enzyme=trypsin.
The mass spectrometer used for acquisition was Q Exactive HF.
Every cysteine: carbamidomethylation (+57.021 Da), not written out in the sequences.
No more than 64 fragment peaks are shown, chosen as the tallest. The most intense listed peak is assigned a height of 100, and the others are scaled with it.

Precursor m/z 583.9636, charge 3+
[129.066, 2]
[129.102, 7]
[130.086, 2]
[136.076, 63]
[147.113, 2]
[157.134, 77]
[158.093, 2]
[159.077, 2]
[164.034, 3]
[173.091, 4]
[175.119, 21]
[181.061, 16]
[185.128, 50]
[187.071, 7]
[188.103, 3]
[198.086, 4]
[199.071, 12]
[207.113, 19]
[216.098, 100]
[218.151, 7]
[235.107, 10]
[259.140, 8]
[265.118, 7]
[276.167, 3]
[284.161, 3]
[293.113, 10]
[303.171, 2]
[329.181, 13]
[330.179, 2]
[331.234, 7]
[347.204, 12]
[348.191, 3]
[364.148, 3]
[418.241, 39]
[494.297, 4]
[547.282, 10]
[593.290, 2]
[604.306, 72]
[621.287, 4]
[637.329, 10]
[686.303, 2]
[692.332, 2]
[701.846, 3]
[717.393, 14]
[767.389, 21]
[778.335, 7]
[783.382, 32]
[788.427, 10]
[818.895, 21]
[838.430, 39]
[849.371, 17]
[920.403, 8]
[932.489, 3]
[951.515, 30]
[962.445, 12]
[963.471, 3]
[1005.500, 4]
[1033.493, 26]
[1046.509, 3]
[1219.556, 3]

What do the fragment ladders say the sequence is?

For precursor m/z 583.9636 and charge 3+: neutral mass 1748.869 Da.

y ladder (C-terminus first), start = water + proton (19.018):
y1 175.119: +156.101 = R
y2 276.167: +101.048 = T
y3 347.204: +71.037 = A
y4 418.241: +71.037 = A
y5 547.282: +129.041 = E
y6 604.306: +57.024 = G
y7 717.393: +113.087 = L/I
y8 788.427: +71.034 = A
y10 1046.509: +258.082 = maybe E + E
From the end of the y ladder to the whole peptide (MH+): 703.37 = unidentified residues

b series, reading in from the N-terminus, initial value a proton (1.007):
b2 185.128: +184.121 = a gap that could be A + L/I
b3 348.191: +163.063 = Y
b(n) 1033.493: +685.302 = unidentified residues

b 348.191 plus y 1046.509 differs from the neutral mass plus two protons by 356.18 = unidentified residues

What the steps support is [184.121]Y[356.18][258.082]ALGEAATR; they leave the rest open. Leu and Ile weigh the same, so both are written L.

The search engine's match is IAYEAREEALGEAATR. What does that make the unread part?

184.121: IA, 184.121 by calculation
356.18: EAR, 356.181 by calculation
258.082: EE, 258.085 by calculation
Peptide mass: 1748.869 Da (calculated).

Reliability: 99%
Peak assignments: 175.119 [y1]; 276.167 [y2]; 347.204 [y3]; 418.241 [y4]; 547.282 [y5]; 604.306 [y6]; 717.393 [y7]; 788.427 [y8]; 1046.509 [y10]; 637.329 [y12²⁺]; 701.846 [y13²⁺]; 783.382 [y14²⁺]; 818.895 [y15²⁺]; 185.128 [b2]; 348.191 [b3]; 1033.493 [b9]; 158.093 [y1-NH3]; 259.140 [y2-NH3]; 330.179 [b3-H2O]; 157.134 [a2]; 1005.500 [a9]; 159.077 [internal GE-CO]; 173.091 [internal AT]; 187.071 [internal GE]; 207.113 [internal AY-CO]; 235.107 [internal AY]; 265.118 [internal YE-CO]; 293.113 [internal YE]; 364.148 [internal AYE]; 136.076 [imm Y]